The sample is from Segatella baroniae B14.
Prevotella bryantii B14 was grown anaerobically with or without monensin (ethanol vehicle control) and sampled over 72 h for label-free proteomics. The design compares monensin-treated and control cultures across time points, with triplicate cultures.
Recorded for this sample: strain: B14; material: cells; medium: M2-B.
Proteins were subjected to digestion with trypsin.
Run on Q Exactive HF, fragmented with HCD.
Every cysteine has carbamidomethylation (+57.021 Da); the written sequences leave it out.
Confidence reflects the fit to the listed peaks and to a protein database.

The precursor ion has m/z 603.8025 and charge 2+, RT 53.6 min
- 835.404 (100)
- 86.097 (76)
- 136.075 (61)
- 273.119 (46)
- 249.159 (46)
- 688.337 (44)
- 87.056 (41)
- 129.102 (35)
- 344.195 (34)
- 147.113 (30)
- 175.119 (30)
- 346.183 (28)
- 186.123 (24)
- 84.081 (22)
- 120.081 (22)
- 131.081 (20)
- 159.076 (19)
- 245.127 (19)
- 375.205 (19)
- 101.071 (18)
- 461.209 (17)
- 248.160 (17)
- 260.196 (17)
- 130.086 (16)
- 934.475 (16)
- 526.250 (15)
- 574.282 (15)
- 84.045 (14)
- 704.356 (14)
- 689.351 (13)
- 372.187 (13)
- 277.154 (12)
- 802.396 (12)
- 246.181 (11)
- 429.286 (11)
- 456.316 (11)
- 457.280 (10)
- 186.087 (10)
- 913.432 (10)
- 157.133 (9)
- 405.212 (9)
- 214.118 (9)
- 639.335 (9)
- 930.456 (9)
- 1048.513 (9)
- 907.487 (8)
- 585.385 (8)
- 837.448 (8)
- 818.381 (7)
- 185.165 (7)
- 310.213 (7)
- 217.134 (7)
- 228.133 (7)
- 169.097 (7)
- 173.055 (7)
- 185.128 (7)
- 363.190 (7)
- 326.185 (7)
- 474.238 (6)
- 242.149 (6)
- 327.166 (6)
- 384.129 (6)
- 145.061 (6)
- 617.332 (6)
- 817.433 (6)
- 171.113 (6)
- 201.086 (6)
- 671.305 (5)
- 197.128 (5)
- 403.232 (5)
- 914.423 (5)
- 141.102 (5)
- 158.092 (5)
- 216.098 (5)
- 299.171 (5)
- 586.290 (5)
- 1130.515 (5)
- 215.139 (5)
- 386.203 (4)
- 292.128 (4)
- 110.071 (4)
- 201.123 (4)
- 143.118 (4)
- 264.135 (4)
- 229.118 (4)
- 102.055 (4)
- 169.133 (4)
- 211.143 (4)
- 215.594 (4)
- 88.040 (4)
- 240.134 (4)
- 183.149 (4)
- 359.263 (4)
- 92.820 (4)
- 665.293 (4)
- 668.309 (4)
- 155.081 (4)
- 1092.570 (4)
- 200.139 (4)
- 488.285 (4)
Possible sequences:
1. YIQYIYDTK (0.99)
Modified residues: none | Elemental formula: C58H83N11O17 | Calculated mass: 1205.5968 Da | Error: -5.3 ppm | Cleavages seen: 7 of 8 | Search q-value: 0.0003 | From protein: UDP-3-O-acylglucosamine N-acyltransferase (lpxD, D8DWV1) | Position in protein: 46-54 | Organism: Segatella baroniae | Order not fixed by the main ion series: Y1-I2
Annotation: immonium Q-NH3 at 84.045; immonium K-NH3 at 84.081; immonium L/I at 86.097; immonium D at 88.040; immonium Q at 101.071; y1-H2O at 129.102; y1-NH3 at 130.086; immonium Y at 136.075; y1 at 147.113; y2 at 248.160; a2 at 249.159; b2 at 277.154; y3 at 363.190; b3 at 405.212; y4 at 526.250; y5 at 639.335; y6 at 802.396; y7-NH3 at 913.432; y7 at 930.456